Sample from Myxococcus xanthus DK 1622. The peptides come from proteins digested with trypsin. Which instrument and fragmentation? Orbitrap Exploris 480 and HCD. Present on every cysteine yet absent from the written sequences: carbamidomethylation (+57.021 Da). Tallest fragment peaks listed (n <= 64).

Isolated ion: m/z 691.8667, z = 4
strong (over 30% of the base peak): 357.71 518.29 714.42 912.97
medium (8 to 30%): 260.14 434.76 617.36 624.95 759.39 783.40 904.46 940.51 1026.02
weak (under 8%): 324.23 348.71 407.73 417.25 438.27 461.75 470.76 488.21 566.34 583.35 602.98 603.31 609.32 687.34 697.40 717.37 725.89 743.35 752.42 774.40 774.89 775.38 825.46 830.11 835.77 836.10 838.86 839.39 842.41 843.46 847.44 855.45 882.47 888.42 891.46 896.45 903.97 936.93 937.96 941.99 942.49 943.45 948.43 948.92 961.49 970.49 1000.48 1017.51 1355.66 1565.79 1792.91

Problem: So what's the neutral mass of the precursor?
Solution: The neutral mass is 2763.438 Da, from (m/z − 1.00728) × 4.

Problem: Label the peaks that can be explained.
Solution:
417.25 y3+ +LER
518.29 y4+ +T
617.36 y5+ +V
714.42 y6+ +P
357.71 y6++
843.46 y7+ +E
940.51 y8+ +P
470.76 y8++
891.46 y15++
941.99 y16++ +T
970.49 y17++ +G
835.77 y22+++
260.14 b2+ +MK
697.40 b6+
855.45 b15++
912.97 b16++ +D
961.49 b17++ +P
1026.02 b18++ +E
783.40 b21+++ +PVT
348.71 y6-H2O++
461.75 y8-H2O++
566.34 b5-NH3+
903.97 b16-H2O++
904.46 b16-NH3++
324.23 int(PLL)
438.27 int(PLLN)
836.10 y22+++ isotope
942.49 y16++ isotope

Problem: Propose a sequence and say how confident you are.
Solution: MKPLLNQGTVDRIENDPEPVTLER (confidence 90%)